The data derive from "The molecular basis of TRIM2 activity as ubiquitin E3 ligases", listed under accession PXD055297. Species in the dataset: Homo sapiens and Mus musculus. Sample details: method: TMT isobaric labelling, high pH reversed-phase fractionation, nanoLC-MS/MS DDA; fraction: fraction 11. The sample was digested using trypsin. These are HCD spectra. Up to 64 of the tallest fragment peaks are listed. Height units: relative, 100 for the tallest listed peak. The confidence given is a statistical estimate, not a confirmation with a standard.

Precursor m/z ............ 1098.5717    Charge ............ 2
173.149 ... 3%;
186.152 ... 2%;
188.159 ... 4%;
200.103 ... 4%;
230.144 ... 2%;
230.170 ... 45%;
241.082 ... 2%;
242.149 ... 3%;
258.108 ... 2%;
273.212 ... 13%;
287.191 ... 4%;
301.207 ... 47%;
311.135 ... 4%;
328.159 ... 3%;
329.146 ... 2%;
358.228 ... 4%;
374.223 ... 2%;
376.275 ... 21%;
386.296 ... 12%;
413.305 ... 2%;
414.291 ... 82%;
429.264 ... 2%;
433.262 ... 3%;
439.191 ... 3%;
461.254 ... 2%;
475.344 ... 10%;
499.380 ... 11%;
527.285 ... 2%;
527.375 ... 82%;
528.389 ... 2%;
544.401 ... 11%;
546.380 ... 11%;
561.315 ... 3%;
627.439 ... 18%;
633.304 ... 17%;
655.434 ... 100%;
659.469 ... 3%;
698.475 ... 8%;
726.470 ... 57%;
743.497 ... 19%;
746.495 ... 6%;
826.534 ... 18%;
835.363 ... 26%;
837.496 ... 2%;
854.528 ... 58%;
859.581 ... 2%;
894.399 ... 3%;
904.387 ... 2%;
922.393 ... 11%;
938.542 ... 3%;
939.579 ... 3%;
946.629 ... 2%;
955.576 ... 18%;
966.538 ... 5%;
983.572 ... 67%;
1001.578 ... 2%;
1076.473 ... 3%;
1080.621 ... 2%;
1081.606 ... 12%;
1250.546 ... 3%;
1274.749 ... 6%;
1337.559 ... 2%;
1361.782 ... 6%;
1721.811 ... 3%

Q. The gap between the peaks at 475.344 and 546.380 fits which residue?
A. For a gap of 71.036, the match is alanine (A), with residue mass 71.037.

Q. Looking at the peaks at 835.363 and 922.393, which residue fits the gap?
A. The difference is 87.030, which corresponds to serine (S), residue mass 87.032.

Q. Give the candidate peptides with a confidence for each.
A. (+229.16)-GSSGDSDSPGSSSLSLAVK(+229.16)
Chance of being right: 99%

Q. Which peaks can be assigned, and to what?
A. y1 at 376.275 | y2 at 475.344 | y3 at 546.380 | y4 at 659.469 | y5 at 746.495 | y6 at 859.581 | y11 at 1274.749 | y12 at 1361.782 | b1 at 287.191 | b2 at 374.223 | b3 at 461.254 | b5 at 633.304 | b7 at 835.363 | b8 at 922.393 | b10 at 1076.473 | b12 at 1250.546 | b13 at 1337.559 | b17 at 1721.811 | b8-H2O at 904.387 | a3 at 433.262 | a8 at 894.399 | cleaved tag at 230.170